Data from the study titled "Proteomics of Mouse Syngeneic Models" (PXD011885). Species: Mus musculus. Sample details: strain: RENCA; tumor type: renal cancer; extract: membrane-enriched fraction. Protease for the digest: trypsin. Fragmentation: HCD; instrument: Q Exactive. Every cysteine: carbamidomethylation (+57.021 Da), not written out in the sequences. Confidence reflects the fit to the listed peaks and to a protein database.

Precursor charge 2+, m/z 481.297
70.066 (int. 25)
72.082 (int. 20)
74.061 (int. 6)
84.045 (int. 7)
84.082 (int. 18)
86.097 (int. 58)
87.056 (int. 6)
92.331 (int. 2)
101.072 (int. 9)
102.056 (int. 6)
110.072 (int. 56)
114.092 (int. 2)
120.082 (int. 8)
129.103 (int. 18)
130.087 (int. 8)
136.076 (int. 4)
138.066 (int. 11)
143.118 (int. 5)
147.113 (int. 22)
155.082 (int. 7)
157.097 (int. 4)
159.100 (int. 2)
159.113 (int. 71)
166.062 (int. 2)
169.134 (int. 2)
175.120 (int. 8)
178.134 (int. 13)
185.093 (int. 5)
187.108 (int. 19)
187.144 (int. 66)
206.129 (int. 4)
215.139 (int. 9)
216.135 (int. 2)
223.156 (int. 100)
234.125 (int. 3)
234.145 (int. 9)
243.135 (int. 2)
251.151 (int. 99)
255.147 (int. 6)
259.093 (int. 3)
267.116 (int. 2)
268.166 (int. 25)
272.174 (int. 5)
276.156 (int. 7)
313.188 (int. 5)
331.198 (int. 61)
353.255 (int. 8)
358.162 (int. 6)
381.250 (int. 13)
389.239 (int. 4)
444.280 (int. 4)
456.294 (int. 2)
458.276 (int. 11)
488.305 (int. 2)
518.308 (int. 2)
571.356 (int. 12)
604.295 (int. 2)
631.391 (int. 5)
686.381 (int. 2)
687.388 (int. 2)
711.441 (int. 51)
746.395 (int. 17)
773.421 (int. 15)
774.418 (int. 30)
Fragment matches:
y1 +K: 147.113
y2 +S: 234.145
y3 +P: 331.198
y4 +L: 444.280
y7 +PGL: 711.441
b2 +HL: 251.151
b5 +PGL: 518.308
b6 +L: 631.391
y1-H2O: 129.103
y1-NH3: 130.087
y2-H2O: 216.135
y3-H2O: 313.188
a2: 223.156
internal PG: 155.082
internal PS-CO: 157.097
internal PS: 185.093
internal LPG: 268.166
internal LPGL: 381.250
imm P: 70.066
imm K-NH3: 84.082
imm L/I: 86.097
imm H: 110.072
Putative peptide: HLPGLLPSK (firm)
PTMs: none | Formula: C45H76N12O11 | Bond coverage: 5 of 8 | Protein: Solute carrier organic anion transporter family member 2A1 (Slco2a1, Q9EPT5) | Protein positions: 146-154 | Species: Mus musculus | Stretches of unproven order: H1-L2, P3-L5